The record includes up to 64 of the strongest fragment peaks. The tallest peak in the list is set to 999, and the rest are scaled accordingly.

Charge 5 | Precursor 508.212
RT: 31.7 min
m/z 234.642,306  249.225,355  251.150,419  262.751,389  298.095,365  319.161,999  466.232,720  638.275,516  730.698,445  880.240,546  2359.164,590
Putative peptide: (ac)-M(ox)EC(cam)C(cam)GVC(cam)HTDLHVKNGDFGDK (55%)
Observed mass: 2536.024 Da
Fragment matches: {"y3": 319.161, "y4": 466.232, "y6": 638.275}

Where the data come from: Protease for the digest: trypsin.